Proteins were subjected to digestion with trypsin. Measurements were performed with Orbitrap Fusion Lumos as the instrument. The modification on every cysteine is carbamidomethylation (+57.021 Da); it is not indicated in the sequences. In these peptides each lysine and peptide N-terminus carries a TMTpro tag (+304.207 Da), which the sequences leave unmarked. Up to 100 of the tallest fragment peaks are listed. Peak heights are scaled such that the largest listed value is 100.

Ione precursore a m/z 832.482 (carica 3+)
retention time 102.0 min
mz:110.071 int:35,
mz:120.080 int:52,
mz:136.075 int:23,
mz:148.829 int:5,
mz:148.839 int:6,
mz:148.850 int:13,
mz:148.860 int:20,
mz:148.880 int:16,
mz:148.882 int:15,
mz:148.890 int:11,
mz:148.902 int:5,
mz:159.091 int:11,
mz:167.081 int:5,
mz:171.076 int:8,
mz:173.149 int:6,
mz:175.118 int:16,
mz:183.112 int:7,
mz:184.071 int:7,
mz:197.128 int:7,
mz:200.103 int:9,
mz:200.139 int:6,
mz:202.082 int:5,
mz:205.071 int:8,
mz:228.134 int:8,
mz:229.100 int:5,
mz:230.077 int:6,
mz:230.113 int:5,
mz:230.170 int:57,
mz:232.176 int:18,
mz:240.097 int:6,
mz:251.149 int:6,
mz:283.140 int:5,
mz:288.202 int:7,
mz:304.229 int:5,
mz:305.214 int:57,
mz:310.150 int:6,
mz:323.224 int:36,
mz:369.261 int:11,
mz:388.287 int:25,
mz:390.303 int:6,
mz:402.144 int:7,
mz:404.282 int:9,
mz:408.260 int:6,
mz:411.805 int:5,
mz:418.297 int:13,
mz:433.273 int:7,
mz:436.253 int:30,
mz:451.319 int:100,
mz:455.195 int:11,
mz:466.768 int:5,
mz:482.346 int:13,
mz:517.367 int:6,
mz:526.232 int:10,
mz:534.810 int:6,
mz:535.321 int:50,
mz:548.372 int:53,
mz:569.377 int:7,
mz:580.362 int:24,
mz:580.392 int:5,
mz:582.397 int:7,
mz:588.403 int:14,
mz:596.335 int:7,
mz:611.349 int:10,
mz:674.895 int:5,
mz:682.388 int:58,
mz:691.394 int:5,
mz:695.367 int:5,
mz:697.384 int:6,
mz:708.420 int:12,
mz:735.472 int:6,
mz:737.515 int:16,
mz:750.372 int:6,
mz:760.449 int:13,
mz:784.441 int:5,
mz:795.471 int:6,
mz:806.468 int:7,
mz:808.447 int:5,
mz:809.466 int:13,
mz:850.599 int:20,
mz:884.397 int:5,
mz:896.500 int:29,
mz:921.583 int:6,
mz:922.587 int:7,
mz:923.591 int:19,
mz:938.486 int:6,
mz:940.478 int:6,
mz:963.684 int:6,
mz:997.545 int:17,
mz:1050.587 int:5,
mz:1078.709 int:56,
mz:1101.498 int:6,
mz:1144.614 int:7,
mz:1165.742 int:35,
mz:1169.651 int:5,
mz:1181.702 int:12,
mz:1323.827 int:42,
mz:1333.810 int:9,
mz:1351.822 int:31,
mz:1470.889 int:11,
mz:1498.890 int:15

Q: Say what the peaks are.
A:
451.319	y(1)
580.362	y(2)
708.420	y(3)
809.466	y(4)
896.500	y(5)
997.545	y(6)
1144.614	y(7)
737.515	b(1)
369.261	b(1)²⁺
850.599	b(2)
963.684	b(3)
482.346	b(3)²⁺
1078.709	b(4)
1165.742	b(5)
1351.822	b(6)
1498.890	b(7)
691.394	y(3)-NH3
1333.810	b(6)-H2O
1323.827	a(6)
1470.889	a(7)
120.080	imm(F)
159.091	imm(W)
305.214	cleaved tag

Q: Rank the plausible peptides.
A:
* KLLDSWFTSTQEK [99%]